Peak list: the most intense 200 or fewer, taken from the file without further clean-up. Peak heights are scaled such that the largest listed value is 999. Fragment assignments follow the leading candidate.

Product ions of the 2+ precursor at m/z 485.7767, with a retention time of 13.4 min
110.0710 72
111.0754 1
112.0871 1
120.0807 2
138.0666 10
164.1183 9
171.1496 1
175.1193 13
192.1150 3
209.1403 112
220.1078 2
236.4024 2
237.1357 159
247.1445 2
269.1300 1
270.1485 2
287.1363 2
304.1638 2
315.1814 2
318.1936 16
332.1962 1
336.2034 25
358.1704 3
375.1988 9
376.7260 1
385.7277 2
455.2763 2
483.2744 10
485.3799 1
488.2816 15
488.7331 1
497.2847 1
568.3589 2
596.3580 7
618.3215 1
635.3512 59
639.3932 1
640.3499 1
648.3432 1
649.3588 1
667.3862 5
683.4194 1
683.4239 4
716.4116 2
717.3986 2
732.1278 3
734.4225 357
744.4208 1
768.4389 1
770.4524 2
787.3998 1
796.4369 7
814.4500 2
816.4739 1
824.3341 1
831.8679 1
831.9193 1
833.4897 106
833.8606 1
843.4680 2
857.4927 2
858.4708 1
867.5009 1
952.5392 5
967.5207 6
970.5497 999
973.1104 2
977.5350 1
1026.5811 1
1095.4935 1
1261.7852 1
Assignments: 970.5497 precursor, 734.4225 y6, 237.1357 b2, 209.1403 a2, 833.4897 y7, 110.0710 H immonium, 635.3512 y5, 336.2034 b3, 318.1936 b3-H2O, 488.2816 y4, 175.1193 y1, 483.2744 b4, 375.1988 y3, 596.3580 b5, 796.4369 b7, 667.3862 b6, 358.1704 y3-NH3, 247.1445 int(VF), 717.3986 y6-NH3, 120.0807 F immonium, 287.1363 y2-NH3, 304.1638 y2, 455.2763 a4, 568.3589 a5, 716.4116 y6-H2O, 112.0871 R-NH3 immonium, 332.1962 int(FLA), 768.4389 a7, 618.3215 y5-NH3, 816.4739 y7-NH3, 111.0754 H immonium iso1
Proposed peptide: HVVFLAER
Estimated confidence: confident, 99%
Molecular formula: C45H71N13O11 | Cleavages seen: 7 of 7 | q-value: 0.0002 | Precursor neutral mass: 969.539 Da

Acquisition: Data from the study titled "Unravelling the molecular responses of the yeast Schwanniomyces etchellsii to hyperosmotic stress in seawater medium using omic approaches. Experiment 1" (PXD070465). The sample: organism: Schwanniomyces etchellsii; strain: CECT 11406; material: yeast cells. Digestion was done with trypsin. MS used: TripleTOF 6600+.